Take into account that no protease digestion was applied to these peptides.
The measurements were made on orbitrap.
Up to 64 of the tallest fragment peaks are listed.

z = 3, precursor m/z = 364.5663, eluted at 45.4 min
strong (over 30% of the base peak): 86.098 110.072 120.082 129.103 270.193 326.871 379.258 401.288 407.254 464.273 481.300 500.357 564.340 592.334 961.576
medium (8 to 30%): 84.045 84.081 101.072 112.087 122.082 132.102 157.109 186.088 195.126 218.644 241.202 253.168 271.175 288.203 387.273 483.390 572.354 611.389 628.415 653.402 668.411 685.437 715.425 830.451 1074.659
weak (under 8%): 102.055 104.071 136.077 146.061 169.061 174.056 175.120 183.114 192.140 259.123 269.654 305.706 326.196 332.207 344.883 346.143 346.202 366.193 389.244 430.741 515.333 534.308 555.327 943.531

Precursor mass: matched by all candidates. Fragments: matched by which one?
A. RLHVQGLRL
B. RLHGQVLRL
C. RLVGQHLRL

Option: B; peptide: RLHGQVLRL.

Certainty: confident
Marked peaks: 84.045 = immonium Q-NH3 | 86.098 = immonium L/I | 101.072 = immonium Q | 110.072 = immonium H | 112.087 = immonium R-NH3 | 132.102 = y1+ | 186.088 = internal-GQ | 195.126 = b3-H2O++ | 253.168 = b2-NH3+ | 270.193 = b2+ | 271.175 = y2-NH3+ | 288.203 = y2+ | 346.202 = b6++ | 379.258 = a3+ | 389.244 = b3-H2O+ | 401.288 = y3+ | 407.254 = b3+ | 464.273 = b4+ | 500.357 = y4+ | 564.340 = a5+ | 592.334 = b5+ | 611.389 = y5-NH3+ | 628.415 = y5+ | 668.411 = y6-NH3+ | 685.437 = y6+